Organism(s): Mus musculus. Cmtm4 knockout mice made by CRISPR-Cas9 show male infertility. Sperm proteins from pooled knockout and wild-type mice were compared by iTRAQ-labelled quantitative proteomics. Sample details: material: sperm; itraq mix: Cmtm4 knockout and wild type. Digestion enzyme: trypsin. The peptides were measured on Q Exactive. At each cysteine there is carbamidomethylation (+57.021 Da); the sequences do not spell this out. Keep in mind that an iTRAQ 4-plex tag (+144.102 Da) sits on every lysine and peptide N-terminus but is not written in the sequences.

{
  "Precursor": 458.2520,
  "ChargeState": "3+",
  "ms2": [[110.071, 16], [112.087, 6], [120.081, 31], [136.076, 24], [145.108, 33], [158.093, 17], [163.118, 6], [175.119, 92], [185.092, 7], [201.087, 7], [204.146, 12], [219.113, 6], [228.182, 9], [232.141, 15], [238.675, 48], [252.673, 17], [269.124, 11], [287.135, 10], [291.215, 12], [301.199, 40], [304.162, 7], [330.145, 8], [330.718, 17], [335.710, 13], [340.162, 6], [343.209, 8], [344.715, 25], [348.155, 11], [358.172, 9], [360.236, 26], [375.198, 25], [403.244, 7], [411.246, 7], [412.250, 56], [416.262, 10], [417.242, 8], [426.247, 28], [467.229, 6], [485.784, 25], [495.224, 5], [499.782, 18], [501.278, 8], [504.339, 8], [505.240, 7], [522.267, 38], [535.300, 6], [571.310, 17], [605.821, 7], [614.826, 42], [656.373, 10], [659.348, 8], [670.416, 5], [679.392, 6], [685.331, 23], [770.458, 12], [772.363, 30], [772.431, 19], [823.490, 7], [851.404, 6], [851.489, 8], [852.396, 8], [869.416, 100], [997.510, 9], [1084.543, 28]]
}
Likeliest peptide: SKPSYFAER 99%
Calculated mass: 1371.7390 Da; Precursor error: -3.5 ppm; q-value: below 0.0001; Taxon: Mus musculus; Precursor neutral mass: 1371.734 Da; Residues the ladder does not order: none
Explained peaks: 869.416 y7, 175.119 y1, 301.199 b3 2+, 522.267 y4, 145.108 intact tag, 120.081 imm F, 772.363 y6, 426.247 b5 2+, 375.198 y3, 344.715 b4 2+, 136.076 imm Y, 685.331 y5, 499.782 b6 2+, 571.310 y8 2+, 158.093 y1-NH3, 252.673 b2 2+, 232.141 b1, 335.710 b4-H2O 2+, 204.146 a1, 348.155 internal PSY, 287.135 y2-NH3, 358.172 y3-NH3, 417.242 b5-H2O 2+, 852.396 y7-NH3, 330.145 internal PSY-H2O, 851.489 b5, 504.339 b2, 304.162 y2, 823.490 a5, 505.240 y4-NH3, 185.092 internal PS, 201.087 internal AE, 219.113 internal FA, 851.404 y7-H2O, 112.087 imm R-NH3, 535.300 b7 2+, 670.416 b4-H2O, 495.224 internal PSYF